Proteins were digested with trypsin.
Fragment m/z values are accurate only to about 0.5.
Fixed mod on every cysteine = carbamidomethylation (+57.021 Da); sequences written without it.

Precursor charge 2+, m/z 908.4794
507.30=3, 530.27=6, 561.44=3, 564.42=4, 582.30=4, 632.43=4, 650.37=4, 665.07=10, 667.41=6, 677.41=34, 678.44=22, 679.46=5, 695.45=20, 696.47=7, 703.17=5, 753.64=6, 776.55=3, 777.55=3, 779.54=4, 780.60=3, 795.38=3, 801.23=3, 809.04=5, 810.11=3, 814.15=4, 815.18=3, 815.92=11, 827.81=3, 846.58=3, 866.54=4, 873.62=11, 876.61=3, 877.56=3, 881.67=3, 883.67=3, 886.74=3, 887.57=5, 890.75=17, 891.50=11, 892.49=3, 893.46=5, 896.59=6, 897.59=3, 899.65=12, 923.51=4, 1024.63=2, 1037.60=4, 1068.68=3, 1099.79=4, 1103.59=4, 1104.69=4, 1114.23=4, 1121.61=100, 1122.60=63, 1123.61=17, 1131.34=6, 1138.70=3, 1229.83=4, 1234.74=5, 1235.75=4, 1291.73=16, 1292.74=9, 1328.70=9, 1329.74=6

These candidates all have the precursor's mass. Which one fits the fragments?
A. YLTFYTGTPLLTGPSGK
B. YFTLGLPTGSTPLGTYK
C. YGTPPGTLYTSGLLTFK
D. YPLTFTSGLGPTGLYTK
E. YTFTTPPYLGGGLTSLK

B = YFTLGLPTGSTPLGTYK.

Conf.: 0.99
Fragment assignments: y7 (779.54); y8 (866.54); y9 (923.51); y10 (1024.63); y11 (1121.61); y12 (1234.74); y13 (1291.73); b5 (582.30); b6 (695.45); b8 (893.46); b10 (1037.60); b11 (1138.70); y11-18 (1103.59); b4-18 (507.30); b6-18 (677.41); a6 (667.41); parent-18^2+ (899.65); b6 M+1 (696.47); y11 M+1 (1122.60); y13 M+1 (1292.74)